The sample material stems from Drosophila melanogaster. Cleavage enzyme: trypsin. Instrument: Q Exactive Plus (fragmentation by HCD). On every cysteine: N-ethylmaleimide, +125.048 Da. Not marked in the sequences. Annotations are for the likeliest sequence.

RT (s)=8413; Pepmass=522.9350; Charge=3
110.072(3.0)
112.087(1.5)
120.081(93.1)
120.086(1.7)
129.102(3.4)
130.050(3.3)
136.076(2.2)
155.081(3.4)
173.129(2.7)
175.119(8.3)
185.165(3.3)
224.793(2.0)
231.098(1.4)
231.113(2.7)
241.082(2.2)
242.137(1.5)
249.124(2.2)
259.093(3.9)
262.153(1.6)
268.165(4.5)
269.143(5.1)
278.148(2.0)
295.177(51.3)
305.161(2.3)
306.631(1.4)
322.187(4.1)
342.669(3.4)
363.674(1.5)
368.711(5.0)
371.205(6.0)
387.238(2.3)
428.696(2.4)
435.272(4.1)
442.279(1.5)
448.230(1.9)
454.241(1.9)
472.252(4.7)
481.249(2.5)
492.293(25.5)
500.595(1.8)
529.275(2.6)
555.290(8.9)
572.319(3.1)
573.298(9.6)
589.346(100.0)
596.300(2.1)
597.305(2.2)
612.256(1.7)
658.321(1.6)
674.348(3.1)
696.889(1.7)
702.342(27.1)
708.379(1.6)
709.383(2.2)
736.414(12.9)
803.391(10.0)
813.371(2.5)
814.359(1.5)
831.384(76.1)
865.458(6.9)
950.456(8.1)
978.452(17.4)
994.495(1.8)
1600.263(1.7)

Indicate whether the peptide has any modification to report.
The answer is no.

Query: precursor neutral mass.
1565.783 Da, where the mass equals 3 times (m/z − 1.00728).

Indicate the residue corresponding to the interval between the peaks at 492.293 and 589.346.
A gap of 97.053 fits proline (P), residue mass 97.053.

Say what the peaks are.
175.119: y1 +R | 322.187: y2 +F | 435.272: y3 +L | 492.293: y4 +G | 589.346: y5 +P | 295.177: y5(2+) | 736.414: y6 +F | 368.711: y6(2+) | 865.458: y7 +E | 994.495: y8 +E | 371.205: b3 +RVD | 472.252: b4 +T | 573.298: b5 +T | 702.342: b6 +E | 831.384: b7 +E | 978.452: b8 +F | 305.161: y2-NH3 | 572.319: y5-NH3 | 120.081: b2-NH3(2+) | 454.241: b4-H2O | 555.290: b5-H2O | 278.148: b5-H2O(2+) | 342.669: b6-H2O(2+) | 813.371: b7-H2O | 814.359: b7-NH3 | 674.348: a6 | 803.391: a7 | 950.456: a8 | 155.081: int(PG) | 231.098: int(TE) | 241.082: int(EE-H2O) | 259.093: int(EE) | 268.165: int(PGL) | 112.087: immonium R-NH3

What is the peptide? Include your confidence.
RVDTTEEFPGLFR (confidence 99%)

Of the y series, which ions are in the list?
y1, y2, y3, y4, y5, y6, y7 and y8.

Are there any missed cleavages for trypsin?
1 (after R1).

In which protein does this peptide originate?
Acetyl-CoA carboxylase, isoform A (Acc, A1Z784), residues 460 to 472 (not unique: other genes encoding it, 1).

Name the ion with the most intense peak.
The signal at m/z 589.346 corresponds to y5, namely the last 5 residues (PGLFR), charge 1+.